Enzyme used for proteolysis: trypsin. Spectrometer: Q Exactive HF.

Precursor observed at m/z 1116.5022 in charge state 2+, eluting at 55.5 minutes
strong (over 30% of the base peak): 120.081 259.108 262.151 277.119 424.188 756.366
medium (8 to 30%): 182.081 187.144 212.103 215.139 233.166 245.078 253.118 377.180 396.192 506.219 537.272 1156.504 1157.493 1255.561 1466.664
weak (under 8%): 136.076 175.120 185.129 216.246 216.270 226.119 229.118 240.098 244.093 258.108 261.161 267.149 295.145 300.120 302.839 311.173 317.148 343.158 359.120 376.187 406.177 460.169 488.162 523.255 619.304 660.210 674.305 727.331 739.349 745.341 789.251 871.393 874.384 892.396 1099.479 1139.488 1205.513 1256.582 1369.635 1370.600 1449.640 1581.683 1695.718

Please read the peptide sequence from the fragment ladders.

Given a precursor m/z of 1116.5022 and a charge of 2+, the neutral mass equals 2230.990 Da.

y series, reading in from the C-terminus, initial value water plus a proton (19.018):
y1 175.120: +156.102 = R
y2 262.151: +87.031 = S
y3 377.180: +115.029 = D
y4 506.219: +129.039 = E
y5 619.304: +113.085 = L/I
y6 756.366: +137.062 = H
y7 871.393: +115.027 = D
y9 1099.479: +228.086 = a gap (could be M + P, or N + N, in either order)
y10 1156.504: +57.025 = G
y11 1255.561: +99.057 = V
y13 1466.664: +211.103 = a gap (could be N + P, in either order)
y15 1695.718: +229.054 = a gap (could be D + N, in either order)
What is left from the last y ion to MH+: 536.28 = an unread stretch

b ions read from the N-terminal end; the starting point is a proton (1.007):
b2 277.119: +276.112 = a gap (could be E + F, in either order)
b3 424.188: +147.069 = F
b4 537.272: +113.084 = L/I

Result: {276.112}FL{229.054}{211.103}VG{228.086}DHLEDSR, incomplete where a mass is shown. Mass does not tell L from I, so L stands for either.

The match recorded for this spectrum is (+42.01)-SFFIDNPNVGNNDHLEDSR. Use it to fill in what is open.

(+42.01)-SF weighs 276.111, for the gap of 276.112.
DN weighs 229.070, for the gap of 229.054.
PN weighs 211.096, for the gap of 211.103.
NN weighs 228.086, for the gap of 228.086.
Peptide mass: 2230.988 Da (calculated).

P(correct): 99%
Fragment annotation: 120.081 [Imm-F]; 175.120 [y1]; 212.103 [internal-NP]; 229.118 [internal-ID]; 233.166 [internal-FI-CO]; 245.078 [internal-ED]; 259.108 [b2-H2O]; 261.161 [internal-FI]; 262.151 [y2]; 267.149 [internal-FF-CO]; 277.119 [b2]; 295.145 [internal-FF]; 311.173 [internal-PNV]; 376.187 [internal-FID]; 377.180 [y3]; 396.192 [a3]; 406.177 [b3-H2O]; 424.188 [b3]; 506.219 [y4]; 523.255 [internal-FFID]; 537.272 [b4]; 619.304 [y5]; 739.349 [y6-NH3]; 756.366 [y6]; 871.393 [y7]; 1099.479 [y9]; 1139.488 [y10-NH3]; 1156.504 [y10]; 1255.561 [y11]; 1449.640 [y13-NH3]; 1466.664 [y13]; 1695.718 [y15]